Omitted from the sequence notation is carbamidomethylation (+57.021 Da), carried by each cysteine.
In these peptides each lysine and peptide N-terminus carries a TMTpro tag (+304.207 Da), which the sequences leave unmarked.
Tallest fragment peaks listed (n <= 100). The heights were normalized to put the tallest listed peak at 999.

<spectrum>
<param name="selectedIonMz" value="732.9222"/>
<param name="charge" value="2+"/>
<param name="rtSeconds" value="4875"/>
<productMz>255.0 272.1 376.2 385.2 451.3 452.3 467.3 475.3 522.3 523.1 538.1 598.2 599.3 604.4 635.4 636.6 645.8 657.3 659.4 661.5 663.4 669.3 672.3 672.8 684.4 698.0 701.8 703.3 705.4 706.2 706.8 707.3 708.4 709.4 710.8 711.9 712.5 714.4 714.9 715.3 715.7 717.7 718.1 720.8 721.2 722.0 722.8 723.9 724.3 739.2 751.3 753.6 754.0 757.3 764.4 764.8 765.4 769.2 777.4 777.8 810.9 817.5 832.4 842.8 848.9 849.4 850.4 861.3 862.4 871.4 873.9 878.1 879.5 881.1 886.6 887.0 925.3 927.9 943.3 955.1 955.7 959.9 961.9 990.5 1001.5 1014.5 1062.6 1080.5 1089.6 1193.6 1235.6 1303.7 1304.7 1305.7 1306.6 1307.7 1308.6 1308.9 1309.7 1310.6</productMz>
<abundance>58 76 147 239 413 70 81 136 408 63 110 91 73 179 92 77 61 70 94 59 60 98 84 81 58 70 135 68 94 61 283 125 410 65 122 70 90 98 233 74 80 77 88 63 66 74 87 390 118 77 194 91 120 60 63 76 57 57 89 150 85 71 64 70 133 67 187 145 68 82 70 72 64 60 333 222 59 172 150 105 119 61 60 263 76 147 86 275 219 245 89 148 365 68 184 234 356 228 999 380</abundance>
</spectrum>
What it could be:
  AVEFVTELPR, very high, 99%
Modified residues: only the fixed ones; Calculated monoisotopic mass: 1463.8309 Da; Explained intensity: 23%; Bonds covered: 7 of 9; Observed mass: 1463.830 Da; Order not shown by the fragments: T6-E7, P9-R10
Ions assigned:
  723.9 precursor-H2O++
  1080.5 b7
  990.5 y8
  1193.6 b8
  385.2 y3
  1089.6 y9
  751.3 b4
  850.4 b5
  604.4 b3
  376.2 b1
  861.3 y7
  475.3 b2
  714.4 y6
  598.2 y5-NH3
  1062.6 b7-H2O
  272.1 y2
  862.4 y7 isotope
  832.4 b5-H2O
  255.0 y2-NH3

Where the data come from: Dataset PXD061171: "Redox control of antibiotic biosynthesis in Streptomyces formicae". The sample originates from Streptomyces formicae. Conditions of this sample: material: whole-cell biomass; medium: SFM agar; time: 5 days growth. Digestion enzyme: trypsin. Instrument: Orbitrap Eclipse, CID. Low-resolution MS/MS; allow 0.5 m/z on fragment masses.